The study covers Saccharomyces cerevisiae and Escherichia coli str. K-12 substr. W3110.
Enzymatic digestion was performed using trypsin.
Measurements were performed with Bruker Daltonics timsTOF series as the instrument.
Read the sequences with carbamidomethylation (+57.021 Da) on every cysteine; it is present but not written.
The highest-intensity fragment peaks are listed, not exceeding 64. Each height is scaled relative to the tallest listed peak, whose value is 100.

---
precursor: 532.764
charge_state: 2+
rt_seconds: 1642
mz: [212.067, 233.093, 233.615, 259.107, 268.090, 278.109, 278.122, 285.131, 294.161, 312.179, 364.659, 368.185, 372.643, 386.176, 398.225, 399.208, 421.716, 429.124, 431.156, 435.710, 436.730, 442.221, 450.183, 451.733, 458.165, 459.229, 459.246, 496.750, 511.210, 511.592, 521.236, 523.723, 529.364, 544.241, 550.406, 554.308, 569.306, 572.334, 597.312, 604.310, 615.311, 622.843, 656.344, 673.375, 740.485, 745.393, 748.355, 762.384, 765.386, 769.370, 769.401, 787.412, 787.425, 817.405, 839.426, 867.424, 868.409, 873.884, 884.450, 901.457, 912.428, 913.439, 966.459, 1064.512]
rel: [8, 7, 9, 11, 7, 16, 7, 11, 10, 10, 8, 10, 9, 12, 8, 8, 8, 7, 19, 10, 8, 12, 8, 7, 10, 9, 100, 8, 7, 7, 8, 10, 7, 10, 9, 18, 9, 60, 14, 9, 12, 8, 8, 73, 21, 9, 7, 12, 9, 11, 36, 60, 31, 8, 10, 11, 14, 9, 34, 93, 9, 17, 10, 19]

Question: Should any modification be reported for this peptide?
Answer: None to report.

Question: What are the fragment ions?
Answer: 278.109 -> b2 | 312.179 -> y2 | 442.221 -> y3-NH3 | 459.246 -> y3 | 572.334 -> y4 | 656.344 -> y5-NH3 | 673.375 -> y5 | 769.401 -> y6-H2O | 787.425 -> y6 | 884.450 -> y7-NH3 | 901.457 -> y7

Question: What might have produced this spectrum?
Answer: {"YNNTIFHR": "99%"}

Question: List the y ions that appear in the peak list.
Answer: y2, y3, y4, y5, y6 and y7.

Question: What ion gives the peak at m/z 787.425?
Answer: The peak at m/z 787.425 belongs to y6, i.e. the last 6 residues (NTIFHR), charge 1+.